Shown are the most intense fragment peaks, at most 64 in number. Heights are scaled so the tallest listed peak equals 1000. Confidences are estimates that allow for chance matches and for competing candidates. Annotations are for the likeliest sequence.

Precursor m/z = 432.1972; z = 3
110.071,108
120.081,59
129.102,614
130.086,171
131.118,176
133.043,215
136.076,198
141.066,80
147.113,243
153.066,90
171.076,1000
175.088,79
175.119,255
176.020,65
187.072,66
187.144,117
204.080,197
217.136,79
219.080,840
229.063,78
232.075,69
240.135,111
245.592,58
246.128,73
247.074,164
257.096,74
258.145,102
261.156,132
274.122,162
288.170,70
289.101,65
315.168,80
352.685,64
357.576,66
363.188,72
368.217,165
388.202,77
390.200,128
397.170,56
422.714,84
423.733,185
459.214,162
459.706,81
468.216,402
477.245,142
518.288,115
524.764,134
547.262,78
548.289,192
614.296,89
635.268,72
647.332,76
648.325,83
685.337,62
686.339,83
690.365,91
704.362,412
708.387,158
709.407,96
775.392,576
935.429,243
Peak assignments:
129.102	y1-H2O
130.086	y1-NH3
133.043	imm(C(cam))
147.113	y1
187.072	int(GE)
204.080	int(C(+57.02)A-CO)
219.080	a2
229.063	b2-H2O
232.075	int(C(+57.02)A)
240.135	int(EK-H2O)
246.128	int(IC(+57.02)-CO)
247.074	b2
258.145	int(EK)
261.156	y3
274.122	int(IC(+57.02))
315.168	y6-H2O 2+
352.685	y7 2+
388.202	y8 2+
390.200	y4
459.214	y9-H2O 2+
459.706	y9-NH3 2+
468.216	y9 2+
518.288	y5
524.764	y10 2+
647.332	y6
686.339	y7-H2O
704.362	y7
775.392	y8
935.429	y9
Peptide: DMIC(+57.02)AGEKEGGK
Posterior probability: 99%
Modified residues: carbamidomethylation on C4
Precursor error: +0.3 ppm
Share of listed intensity explained: 58%
Cleavages seen: 9 of 11
Taxon: Homo sapiens
Measured neutral mass: 1293.570 Da

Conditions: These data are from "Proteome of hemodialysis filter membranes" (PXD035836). organism=Homo sapiens. Digestion of the proteins employed trypsin. The method of fragmentation was HCD.